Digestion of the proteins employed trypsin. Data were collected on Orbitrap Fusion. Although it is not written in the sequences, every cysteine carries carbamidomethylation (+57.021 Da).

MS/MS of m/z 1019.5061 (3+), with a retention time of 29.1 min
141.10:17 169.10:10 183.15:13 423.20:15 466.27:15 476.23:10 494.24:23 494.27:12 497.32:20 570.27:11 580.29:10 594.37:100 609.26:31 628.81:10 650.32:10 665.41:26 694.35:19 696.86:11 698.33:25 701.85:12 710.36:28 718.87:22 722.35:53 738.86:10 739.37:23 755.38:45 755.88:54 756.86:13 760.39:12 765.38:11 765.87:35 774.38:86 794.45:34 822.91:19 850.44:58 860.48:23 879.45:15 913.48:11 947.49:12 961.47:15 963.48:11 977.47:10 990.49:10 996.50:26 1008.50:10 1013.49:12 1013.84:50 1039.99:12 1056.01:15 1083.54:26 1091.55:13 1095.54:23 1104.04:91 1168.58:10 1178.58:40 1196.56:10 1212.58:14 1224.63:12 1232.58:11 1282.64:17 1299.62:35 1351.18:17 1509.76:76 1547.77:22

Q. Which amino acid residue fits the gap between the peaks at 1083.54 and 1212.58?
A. The match is glutamate (E): gap 129.04, residue mass 129.04.

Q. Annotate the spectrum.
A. y(5) = 594.37, y(20)++ = 1104.04, b(14)++ = 774.38, y(14) = 1509.76, b(8) = 850.44, y(14)++ M+1 = 755.88, b(7) = 722.35, precursor-NH3+++ = 1013.84, y(14)++ = 755.38, b(14)-NH3++ = 765.87, y(12) = 1299.62, y(7) = 794.45, b(6) = 609.26, b(13)++ = 710.36, y(6) = 665.41, y(10) = 1083.54, y(9) = 996.50, int. PPNNFQ = 698.33, y(20)-NH3++ = 1095.54, b(5) = 494.24, b(14) = 1547.77, y(4) = 497.32, b(15)++ = 822.91, a(7) = 694.35, a(2) = 141.10, b(16)++ = 879.45, int. PTSH = 423.20, y(11) = 1212.58, b(9) = 947.49, b(13)-NH3++ = 701.85, y(22)++ = 1224.63, int. HDLK = 494.27, y(26)+++ = 963.48, b(14)-H2O++ = 765.38, int. PPNNF = 570.27, b(2) = 169.10, b(5)-H2O = 476.23, y(12)++ = 650.32, b(22)++ = 1196.56

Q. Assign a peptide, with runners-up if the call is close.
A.
- APTSHDLKPPNNFQPISESSDEAPPPRK | 99%